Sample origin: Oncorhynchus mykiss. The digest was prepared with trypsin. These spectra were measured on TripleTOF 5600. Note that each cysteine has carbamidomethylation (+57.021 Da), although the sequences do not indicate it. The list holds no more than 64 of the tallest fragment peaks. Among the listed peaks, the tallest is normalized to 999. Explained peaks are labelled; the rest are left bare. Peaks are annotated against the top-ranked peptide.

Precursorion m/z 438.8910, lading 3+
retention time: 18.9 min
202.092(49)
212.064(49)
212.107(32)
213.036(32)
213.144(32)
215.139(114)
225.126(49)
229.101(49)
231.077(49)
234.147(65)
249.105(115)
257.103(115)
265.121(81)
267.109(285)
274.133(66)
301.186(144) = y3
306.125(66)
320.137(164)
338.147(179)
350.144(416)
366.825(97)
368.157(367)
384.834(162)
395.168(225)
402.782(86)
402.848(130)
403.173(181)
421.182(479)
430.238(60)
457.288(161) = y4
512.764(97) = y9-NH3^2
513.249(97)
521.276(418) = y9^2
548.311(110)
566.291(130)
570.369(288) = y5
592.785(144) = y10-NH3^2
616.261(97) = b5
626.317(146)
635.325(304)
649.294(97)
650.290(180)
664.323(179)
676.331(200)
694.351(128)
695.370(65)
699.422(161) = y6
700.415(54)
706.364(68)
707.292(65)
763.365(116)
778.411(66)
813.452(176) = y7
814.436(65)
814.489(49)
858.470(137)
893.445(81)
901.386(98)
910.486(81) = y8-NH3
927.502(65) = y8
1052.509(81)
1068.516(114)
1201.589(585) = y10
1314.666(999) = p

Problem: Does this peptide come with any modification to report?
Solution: No modification to report.

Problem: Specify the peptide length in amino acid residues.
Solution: It contains 11 residues.

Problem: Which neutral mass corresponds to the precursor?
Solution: Mass (neutral) 1313.651 Da, computed as (m/z − 1.00728) × 3.

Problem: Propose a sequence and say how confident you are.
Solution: LCNNNEIRPGK [99%]